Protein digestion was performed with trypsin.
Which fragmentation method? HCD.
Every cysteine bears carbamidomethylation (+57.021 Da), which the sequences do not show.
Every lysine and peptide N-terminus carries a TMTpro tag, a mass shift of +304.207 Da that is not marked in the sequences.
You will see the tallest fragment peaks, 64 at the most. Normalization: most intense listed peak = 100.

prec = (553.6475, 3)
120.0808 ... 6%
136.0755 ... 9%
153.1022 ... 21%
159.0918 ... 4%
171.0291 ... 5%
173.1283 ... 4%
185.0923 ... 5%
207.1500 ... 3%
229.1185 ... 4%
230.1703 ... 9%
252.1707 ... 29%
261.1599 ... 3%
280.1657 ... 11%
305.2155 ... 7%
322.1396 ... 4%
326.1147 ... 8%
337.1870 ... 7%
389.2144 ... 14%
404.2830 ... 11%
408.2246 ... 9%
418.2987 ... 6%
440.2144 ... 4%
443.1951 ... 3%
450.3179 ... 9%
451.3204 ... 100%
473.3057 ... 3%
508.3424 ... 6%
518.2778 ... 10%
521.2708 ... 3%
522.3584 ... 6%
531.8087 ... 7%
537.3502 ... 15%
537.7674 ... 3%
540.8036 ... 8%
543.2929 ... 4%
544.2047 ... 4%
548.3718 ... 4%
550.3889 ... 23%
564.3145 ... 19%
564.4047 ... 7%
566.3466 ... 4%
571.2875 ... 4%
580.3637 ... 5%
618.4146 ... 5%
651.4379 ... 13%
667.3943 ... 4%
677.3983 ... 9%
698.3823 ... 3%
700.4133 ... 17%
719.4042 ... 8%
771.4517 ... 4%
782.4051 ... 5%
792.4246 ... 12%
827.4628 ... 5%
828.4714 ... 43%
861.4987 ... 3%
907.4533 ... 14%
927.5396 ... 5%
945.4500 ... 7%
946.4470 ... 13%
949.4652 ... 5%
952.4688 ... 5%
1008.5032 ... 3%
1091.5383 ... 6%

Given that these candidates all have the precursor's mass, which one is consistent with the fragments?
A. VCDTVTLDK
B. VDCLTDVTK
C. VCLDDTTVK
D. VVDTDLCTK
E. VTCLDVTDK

C
Matches (b and y ions) = 4 for A, 5 for B, 9 for C, 2 for D and 4 for E.

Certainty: secure, 99%
Identified fragments:
ion	m/z
y(1)	451.3204
y(2)	550.3889
y(3)	651.4379
b(1)	404.2830
b(2)	564.3145
b(3)	677.3983
b(4)	792.4246
b(5)	907.4533
b(6)	1008.5032
b(7)-H2O	1091.5383
intact tag	305.2155